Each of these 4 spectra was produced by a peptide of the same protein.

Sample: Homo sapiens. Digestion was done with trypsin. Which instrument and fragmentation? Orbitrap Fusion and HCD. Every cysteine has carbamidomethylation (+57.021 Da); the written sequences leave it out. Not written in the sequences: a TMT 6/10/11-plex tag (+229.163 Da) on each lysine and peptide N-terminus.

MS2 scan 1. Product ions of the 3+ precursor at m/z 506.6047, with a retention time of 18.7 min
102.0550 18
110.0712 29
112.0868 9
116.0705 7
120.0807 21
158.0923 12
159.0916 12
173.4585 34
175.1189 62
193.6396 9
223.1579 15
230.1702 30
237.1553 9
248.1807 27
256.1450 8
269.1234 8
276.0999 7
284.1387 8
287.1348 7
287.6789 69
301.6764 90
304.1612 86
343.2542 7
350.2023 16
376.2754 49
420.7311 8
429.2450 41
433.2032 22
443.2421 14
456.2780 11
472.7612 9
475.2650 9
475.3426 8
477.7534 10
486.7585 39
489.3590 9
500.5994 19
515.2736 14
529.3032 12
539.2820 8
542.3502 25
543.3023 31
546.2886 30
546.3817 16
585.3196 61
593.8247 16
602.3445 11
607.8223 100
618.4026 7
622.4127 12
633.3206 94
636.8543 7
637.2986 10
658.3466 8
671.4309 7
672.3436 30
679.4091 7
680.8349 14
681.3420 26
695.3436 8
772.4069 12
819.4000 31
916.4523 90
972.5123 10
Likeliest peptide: RSEPWSLEER
Certainty: 99%
Alternatives: -
Labelled peaks:
607.8223,b8^2+
633.3206,y5
301.6764,b3^2+
916.4523,y7
304.1612,y2
175.1189,y1
585.3196,b3-17
486.7585,b6^2+
819.4000,y6
543.3023,b7^2+
672.3436,b9^2+
230.1702,whole tag
546.2886,y4
433.2032,y3
500.5994,parent-18^3+
102.0550,immonium E
350.2023,b4^2+
443.2421,b5^2+
159.0916,immonium W
158.0923,y1-17
602.3445,b3
456.2780,b2-17
972.5123,b6
477.7534,b6-18^2+
237.1553,b2^2+
193.6396,b1^2+
112.0868,immonium R-17
256.1450,internal PW-28
284.1387,internal PW
287.1348,y2-17

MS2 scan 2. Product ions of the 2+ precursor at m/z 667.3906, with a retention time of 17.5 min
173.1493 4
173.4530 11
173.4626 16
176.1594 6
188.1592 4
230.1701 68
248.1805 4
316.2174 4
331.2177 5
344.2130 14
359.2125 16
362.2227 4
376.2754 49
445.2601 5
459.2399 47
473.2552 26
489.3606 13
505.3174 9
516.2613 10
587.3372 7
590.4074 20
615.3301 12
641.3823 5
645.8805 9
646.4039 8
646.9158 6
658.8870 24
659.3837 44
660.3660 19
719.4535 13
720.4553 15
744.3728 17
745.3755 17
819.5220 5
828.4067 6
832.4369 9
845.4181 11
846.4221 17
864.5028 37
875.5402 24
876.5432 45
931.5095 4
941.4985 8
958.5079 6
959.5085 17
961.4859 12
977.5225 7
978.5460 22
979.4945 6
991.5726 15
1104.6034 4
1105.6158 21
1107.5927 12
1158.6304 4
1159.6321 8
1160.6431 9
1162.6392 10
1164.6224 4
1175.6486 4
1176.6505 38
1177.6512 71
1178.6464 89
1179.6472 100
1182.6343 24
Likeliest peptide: NDGVETIK
Certainty: 99%
Alternatives: -
Labelled peaks:
230.1701,whole tag
376.2754,y1
459.2399,b2
875.5402,y6
590.4074,y3
744.3728,b5
344.2130,b1
719.4535,y4
489.3606,y2
615.3301,b4
845.4181,b6
516.2613,b3
587.3372,a4
958.5079,b7
316.2174,a1

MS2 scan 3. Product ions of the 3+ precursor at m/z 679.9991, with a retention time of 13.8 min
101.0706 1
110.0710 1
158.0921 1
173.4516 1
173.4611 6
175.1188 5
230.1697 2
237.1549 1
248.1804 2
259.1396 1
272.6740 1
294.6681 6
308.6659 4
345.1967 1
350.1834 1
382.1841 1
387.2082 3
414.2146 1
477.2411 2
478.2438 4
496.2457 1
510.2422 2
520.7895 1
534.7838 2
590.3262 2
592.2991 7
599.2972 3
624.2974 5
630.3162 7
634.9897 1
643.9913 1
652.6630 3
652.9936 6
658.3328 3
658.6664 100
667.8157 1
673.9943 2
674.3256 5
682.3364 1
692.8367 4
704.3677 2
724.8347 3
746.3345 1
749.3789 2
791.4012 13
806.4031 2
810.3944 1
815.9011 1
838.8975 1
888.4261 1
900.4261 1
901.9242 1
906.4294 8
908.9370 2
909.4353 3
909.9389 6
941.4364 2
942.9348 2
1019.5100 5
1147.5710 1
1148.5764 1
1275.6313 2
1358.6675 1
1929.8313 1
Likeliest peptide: DRDM[Oxidation]QQLDSNLNSTR
Certainty: 99%
Alternatives: -
Labelled peaks:
658.6664,parent-64^3+
791.4012,y7
906.4294,y8
1019.5100,y9
674.3256,parent-17^3+
624.2974,b8^2+
175.1188,y1
308.6659,b3^2+
724.8347,b10^2+
599.2972,b3-17
673.9943,parent-18^3+
477.2411,y4
704.3677,y6
510.2422,b6^2+
1275.6313,y11
230.1697,whole tag
590.3262,y5
667.8157,b9^2+
1148.5764,y10 13C
746.3345,b4-17
345.1967,b1
382.1841,b4^2+
1358.6675,y12-64
259.1396,y2-17
158.0921,y1-17
101.0706,immonium Q
1147.5710,y10

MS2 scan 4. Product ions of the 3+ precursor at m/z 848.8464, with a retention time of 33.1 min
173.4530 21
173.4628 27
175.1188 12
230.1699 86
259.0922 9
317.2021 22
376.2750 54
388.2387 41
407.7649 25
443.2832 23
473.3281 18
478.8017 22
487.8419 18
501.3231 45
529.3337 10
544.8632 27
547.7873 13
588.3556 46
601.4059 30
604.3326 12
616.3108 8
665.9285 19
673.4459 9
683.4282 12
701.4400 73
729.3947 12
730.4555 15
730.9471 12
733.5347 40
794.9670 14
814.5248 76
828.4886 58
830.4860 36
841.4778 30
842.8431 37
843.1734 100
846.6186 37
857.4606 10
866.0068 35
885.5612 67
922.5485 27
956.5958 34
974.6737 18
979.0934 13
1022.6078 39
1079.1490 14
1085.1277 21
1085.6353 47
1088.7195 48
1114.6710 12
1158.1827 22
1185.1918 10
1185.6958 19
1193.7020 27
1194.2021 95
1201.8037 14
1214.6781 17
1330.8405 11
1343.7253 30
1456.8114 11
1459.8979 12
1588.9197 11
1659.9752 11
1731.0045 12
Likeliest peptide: SAISLLAAEEEINQLKK
Certainty: 99%
Alternatives: -
Labelled peaks:
843.1734,parent-17^3+
230.1699,whole tag
814.5248,b6
701.4400,b5
885.5612,b7
376.2750,y1
1088.7195,y5
1085.6353,b9
588.3556,b4
501.3231,b3
388.2387,b2
733.5347,y2
1022.6078,y14^2+
846.6186,y3
842.8431,parent-18^3+
830.4860,y10^2+
866.0068,y11^2+
956.5958,b8
601.4059,y6^2+
1343.7253,b11
544.8632,y5^2+
922.5485,y12^2+
317.2021,b1
1085.1277,b16^2+
665.9285,y7^2+
473.3281,a3
974.6737,y4
487.8419,y4^2+
1214.6781,b10
1079.1490,y15^2+
1201.8037,y6
794.9670,y9^2+
979.0934,y13^2+
683.4282,b5-18
1731.0045,y11
1459.8979,y8
1114.6710,y16^2+
1456.8114,b12
1588.9197,y9
1659.9752,y10
1330.8405,y7
259.0922,internal EE
673.4459,a5

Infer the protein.
Mitochondria-eating protein (SPATA18, Q8TC71).

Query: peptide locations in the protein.
NDGVETIK (68-75), DRDMQQLDSNLNSTR (118-132), SAISLLAAEEEINQLKK (156-172), RSEPWSLEER (197-206).

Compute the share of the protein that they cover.
That is 50 of 538 residues, so 9%.